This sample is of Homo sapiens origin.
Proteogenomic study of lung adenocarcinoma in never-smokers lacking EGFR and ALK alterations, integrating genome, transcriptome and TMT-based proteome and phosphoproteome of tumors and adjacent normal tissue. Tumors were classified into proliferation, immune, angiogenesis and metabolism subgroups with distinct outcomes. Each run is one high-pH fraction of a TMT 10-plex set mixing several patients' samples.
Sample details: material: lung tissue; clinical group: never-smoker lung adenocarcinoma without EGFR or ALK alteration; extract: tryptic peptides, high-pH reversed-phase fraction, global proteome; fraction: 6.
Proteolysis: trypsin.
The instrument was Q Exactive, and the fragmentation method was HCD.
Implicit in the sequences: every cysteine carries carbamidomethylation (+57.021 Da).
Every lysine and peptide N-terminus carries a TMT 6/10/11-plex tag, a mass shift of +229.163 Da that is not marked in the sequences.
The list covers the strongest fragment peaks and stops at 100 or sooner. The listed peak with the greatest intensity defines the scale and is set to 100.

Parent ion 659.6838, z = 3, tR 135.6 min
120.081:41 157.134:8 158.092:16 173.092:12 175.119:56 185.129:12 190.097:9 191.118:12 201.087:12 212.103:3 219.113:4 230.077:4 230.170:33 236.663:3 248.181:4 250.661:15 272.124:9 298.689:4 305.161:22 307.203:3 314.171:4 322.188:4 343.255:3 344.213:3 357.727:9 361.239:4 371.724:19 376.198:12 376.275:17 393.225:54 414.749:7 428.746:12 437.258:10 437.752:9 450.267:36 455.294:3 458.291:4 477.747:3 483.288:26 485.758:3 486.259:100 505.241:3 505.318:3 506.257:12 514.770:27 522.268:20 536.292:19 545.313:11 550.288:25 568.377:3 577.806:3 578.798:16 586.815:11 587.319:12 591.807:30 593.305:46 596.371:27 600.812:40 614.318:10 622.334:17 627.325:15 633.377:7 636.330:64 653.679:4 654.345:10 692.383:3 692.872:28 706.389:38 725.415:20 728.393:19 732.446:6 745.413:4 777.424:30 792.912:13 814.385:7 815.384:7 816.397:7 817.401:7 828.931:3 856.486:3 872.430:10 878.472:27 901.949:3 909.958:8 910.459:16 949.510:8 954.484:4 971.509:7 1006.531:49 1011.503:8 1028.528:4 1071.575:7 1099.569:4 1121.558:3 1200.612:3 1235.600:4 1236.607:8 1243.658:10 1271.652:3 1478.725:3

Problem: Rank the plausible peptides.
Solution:
* NRLENDGATALAEAFR, probability 99%

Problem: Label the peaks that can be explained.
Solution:
120.081 → Imm-F
157.134 → int(AL-28)
158.092 → y1-17
173.092 → int(AT)
175.119 → y1
185.129 → int(AL)
191.118 → int(AF-28)
201.087 → int(AE)
219.113 → int(AF)
230.077 → int(ND)
230.170 → cleaved tag
250.661 → b2^2
272.124 → int(AEA)
298.689 → b3-17^2
305.161 → y2-17
307.203 → b3^2
314.171 → int(LAE)
322.188 → y2
344.213 → b1
371.724 → b4^2
376.198 → y3-17
393.225 → y3
428.746 → b5^2
477.747 → b6-17^2
483.288 → b2-17
486.259 → b6^2
505.241 → y4-17
506.257 → b7-17^2
514.770 → b7^2
522.268 → y4
550.288 → b8^2
591.807 → b9-18^2
593.305 → y5
596.371 → b3-17
600.812 → b9^2
627.325 → b10-18^2
636.330 → b10^2
653.679 → parent-18^3
692.872 → b11^2
706.389 → y6
725.415 → b4-17
728.393 → b12^2
777.424 → y7
792.912 → b13^2
856.486 → b5
878.472 → y8
949.510 → y9
954.484 → b6-17
971.509 → b6
1006.531 → y10
1011.503 → b7-17
1028.528 → b7
1071.575 → a8
1099.569 → b8
1121.558 → y11
1200.612 → b9
1235.600 → y12
1243.658 → a10
1271.652 → b10